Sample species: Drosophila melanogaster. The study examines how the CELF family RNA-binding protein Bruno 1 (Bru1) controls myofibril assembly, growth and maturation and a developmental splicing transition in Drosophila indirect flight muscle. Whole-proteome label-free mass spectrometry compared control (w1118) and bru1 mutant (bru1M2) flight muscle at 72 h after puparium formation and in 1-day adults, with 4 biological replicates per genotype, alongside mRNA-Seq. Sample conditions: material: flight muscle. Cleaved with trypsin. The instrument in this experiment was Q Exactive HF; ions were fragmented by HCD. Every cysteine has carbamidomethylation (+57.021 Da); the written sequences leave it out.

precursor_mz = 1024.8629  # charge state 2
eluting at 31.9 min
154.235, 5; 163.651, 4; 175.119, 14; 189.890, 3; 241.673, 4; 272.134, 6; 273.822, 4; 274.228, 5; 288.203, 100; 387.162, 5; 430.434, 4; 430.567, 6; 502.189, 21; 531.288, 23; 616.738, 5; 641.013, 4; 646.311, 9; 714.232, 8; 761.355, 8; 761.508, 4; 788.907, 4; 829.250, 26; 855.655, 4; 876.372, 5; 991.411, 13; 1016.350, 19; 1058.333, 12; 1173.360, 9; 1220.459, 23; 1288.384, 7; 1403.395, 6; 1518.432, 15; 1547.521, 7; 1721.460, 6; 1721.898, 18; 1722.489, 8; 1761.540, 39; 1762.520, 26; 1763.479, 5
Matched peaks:
y1: 175.119
y2: 288.203
y4: 531.288
y5: 646.311
y6: 761.355
y7: 876.372
y8: 991.411
y10: 1220.459
y13: 1547.521
b2: 272.134
b3: 387.162
b4: 502.189
b6: 714.232
b7: 829.250
b9: 1058.333
b10: 1173.360
b11: 1288.384
b12: 1403.395
b13: 1518.432
b15: 1761.540
parent-17^2+: 1016.350
Sequence: RDDDN[Ammonia-loss]DDNDDDDDQDIR
Confidence: 75%
Precursor neutral mass: 2047.711 Da